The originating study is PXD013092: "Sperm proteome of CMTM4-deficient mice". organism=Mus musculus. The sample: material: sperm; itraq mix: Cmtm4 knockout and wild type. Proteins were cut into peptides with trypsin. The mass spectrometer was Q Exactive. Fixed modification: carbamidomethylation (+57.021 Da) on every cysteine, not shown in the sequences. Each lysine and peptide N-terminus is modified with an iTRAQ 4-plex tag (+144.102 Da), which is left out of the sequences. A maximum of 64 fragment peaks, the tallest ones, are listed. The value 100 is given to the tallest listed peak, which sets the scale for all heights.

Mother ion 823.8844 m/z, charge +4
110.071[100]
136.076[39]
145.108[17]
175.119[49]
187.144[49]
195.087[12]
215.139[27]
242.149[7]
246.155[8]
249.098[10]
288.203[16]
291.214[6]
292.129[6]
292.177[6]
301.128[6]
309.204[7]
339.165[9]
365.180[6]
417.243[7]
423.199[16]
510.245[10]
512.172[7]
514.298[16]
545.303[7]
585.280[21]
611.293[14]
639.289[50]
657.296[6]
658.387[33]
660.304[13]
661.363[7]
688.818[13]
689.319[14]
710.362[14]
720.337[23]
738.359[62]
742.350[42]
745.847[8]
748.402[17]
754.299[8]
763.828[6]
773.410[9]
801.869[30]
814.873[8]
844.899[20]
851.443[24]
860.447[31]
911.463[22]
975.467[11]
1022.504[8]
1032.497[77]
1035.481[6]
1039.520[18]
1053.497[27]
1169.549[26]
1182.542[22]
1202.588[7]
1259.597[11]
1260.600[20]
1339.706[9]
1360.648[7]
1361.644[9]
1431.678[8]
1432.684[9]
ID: FW(diox)EVISDEHGIDPTGTYHGDSDLQLER (confidence 90%)
Modifications: dioxidation on W2; Error: +0.2 ppm
Labelled peaks: 110.071 Imm-H, 1032.497 y9, 738.359 b4, 639.289 b3, 175.119 y1, 136.076 Imm-Y, 658.387 y5, 860.447 y7, 1053.497 b7, 1169.549 y10, 851.443 b5, 720.337 b4-18, 1182.542 b8, 585.280 y10(2+), 844.899 y15(2+), 145.108 intact tag, 423.199 int. HGID, 689.319 b10(2+) M+1, 710.362 a4, 611.293 a3, 660.304 b9(2+), 688.818 b10(2+), 195.087 int. HG, 975.467 y8, 510.245 b2, 773.410 y6, 745.847 y13(2+), 417.243 y3, 545.303 y4, 242.149 int. LQ, 292.177 b1, 1035.481 b7-18, 657.296 int. PTGTYH, 301.128 int. YH